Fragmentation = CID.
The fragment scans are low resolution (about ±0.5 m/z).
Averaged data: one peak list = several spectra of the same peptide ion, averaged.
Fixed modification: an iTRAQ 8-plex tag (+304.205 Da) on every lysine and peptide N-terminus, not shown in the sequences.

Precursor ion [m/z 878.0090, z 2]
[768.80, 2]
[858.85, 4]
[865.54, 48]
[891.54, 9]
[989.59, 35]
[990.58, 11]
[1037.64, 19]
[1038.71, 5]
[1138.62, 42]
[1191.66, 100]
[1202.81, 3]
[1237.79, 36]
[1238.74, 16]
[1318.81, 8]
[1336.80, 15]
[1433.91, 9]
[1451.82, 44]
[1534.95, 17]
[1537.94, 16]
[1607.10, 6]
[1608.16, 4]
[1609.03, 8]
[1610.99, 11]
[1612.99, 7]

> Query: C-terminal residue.
K (lysine).

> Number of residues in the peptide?
Its length is 11 residues.

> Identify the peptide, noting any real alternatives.
#1 NVVTGDVSDLK (confidence 99%)

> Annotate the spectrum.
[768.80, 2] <unassigned>
[858.85, 4] <unassigned>
[865.54, 48] <y5>
[891.54, 9] <unassigned>
[989.59, 35] <b7>
[990.58, 11] <b7 M+1>
[1037.64, 19] <y7>
[1038.71, 5] <y7 M+1>
[1138.62, 42] <y8>
[1191.66, 100] <b9>
[1202.81, 3] <unassigned>
[1237.79, 36] <y9>
[1238.74, 16] <y9 M+1>
[1318.81, 8] <y10-H2O>
[1336.80, 15] <y10>
[1433.91, 9] <unassigned>
[1451.82, 44] <unassigned>
[1534.95, 17] <unassigned>
[1537.94, 16] <unassigned>
[1607.10, 6] <unassigned>
[1608.16, 4] <unassigned>
[1609.03, 8] <unassigned>
[1610.99, 11] <unassigned>
[1612.99, 7] <unassigned>

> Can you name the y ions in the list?
y5, y7, y8, y9 and y10.

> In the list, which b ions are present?
b7 and b9.

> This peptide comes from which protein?
Thioredoxin reductase 1, mitochondrial (NTR1, Q39243), residues 279 to 289; the same sequence is also encoded elsewhere (other genes: 1).